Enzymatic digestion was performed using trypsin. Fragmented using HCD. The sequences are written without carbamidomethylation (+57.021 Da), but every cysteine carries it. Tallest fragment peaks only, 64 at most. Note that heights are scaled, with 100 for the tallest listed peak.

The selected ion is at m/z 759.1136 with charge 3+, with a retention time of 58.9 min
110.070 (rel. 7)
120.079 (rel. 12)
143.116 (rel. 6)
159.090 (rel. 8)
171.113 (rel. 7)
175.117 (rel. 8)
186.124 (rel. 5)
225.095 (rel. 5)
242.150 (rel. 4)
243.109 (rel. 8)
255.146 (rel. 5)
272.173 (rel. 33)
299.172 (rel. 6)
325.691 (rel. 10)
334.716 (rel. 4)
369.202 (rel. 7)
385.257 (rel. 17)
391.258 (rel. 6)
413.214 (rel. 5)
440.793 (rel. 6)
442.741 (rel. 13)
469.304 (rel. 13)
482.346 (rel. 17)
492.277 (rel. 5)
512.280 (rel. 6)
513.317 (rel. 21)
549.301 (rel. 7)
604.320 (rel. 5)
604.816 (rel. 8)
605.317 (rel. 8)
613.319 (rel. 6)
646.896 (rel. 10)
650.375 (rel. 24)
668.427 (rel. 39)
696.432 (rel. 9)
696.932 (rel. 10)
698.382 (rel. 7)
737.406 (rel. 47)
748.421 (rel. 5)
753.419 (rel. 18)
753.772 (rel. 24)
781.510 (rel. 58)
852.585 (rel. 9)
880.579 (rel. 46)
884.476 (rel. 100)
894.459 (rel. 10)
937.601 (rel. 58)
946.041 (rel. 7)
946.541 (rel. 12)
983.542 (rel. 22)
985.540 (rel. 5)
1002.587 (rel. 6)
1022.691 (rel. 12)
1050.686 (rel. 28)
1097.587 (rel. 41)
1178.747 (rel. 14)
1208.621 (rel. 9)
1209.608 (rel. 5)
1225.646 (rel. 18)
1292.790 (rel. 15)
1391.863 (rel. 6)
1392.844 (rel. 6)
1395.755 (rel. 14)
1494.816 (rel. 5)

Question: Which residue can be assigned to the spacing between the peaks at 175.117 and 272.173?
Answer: They sit 97.056 apart, and that matches proline (P) (residue mass 97.053).

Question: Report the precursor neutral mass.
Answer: 2274.319 Da = 3 × (m/z − 1.00728).

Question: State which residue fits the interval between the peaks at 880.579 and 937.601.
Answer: The residue matching the gap of 57.022 is glycine (G), residue mass 57.021.

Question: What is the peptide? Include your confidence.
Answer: RVLLWLVGLQNVFSHQLPR
Probability: 99%

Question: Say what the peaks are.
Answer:
  110.070 Imm-H
  120.079 b2-NH3^2
  159.090 Imm-W
  171.113 internal GL
  175.117 y1
  242.150 internal LQ
  243.109 internal QN
  255.146 y2-NH3
  272.173 y2
  299.172 internal GLQ
  325.691 y5^2
  334.716 b5^2
  385.257 y3
  391.258 b6^2
  413.214 internal GLQN
  440.793 b7^2
  442.741 y7^2
  469.304 b8^2
  482.346 b4
  492.277 y8^2
  513.317 y4
  549.301 y9^2
  604.320 y10-H2O^2
  604.816 y10-NH3^2
  605.317 y10-NH3^2 M+1
  646.896 b11^2
  650.375 y5
  668.427 b5
  696.432 b12^2
  696.932 b12^2 M+1
  698.382 y12^2
  737.406 y6
  781.510 b6
  852.585 a7
  880.579 b7
  884.476 y7
  937.601 b8
  946.041 b16^2
  946.541 b16^2 M+1
  983.542 y8
  1002.587 b17^2
  1022.691 a9
  1050.686 b9
  1097.587 y9
  1178.747 b10
  1208.621 y10-NH3
  1225.646 y10
  1292.790 b11
  1391.863 b12
  1395.755 y12
  1494.816 y13

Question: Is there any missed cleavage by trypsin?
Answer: Uncut after R1; total 1.

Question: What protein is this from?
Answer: Histone acetyltransferase KAT2A (KAT2A, Q92830), residues 515 to 533.